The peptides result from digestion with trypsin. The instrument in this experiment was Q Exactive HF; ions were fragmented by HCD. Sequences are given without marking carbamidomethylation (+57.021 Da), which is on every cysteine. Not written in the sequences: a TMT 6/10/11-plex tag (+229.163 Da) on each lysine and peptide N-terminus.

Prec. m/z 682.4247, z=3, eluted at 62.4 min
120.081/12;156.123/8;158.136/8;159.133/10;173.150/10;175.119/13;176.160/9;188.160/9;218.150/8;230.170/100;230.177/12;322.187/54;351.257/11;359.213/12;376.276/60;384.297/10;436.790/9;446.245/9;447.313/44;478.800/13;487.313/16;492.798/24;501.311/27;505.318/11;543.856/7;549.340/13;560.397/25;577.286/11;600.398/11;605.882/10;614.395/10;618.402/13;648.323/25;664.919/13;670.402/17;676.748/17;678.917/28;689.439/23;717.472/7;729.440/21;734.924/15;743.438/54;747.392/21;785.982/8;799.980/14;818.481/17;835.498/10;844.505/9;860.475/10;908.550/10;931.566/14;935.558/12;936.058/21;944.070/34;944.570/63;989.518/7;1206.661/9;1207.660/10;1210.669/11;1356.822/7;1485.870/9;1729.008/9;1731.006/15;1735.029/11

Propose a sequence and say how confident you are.
KREEILEEIAK 99%

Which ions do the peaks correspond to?
mz,ion
230.17,intact tag
376.28,y1
436.79,b3(2+)
447.31,y2
492.80,b4-17(2+)
501.31,b4(2+)
549.34,b5-17(2+)
560.40,y3
605.88,b6-17(2+)
614.40,b6(2+)
670.40,b7-17(2+)
676.75,precursor-17(3+)
678.92,b7(2+)
689.44,y4
734.92,b8-17(2+)
743.44,b8(2+)
799.98,b9(2+)
818.48,y5
835.50,b10(2+)
931.57,y6
1356.82,b7
1485.87,b8
Likely interfering peptide: ESMAVLEK, charge 2, m/z 682.90; its peaks: b2 446.25, y2 505.32, b3 577.29, y3 618.40, b4 648.32, y4 717.47, b5 747.39, b6 860.48, b7 989.52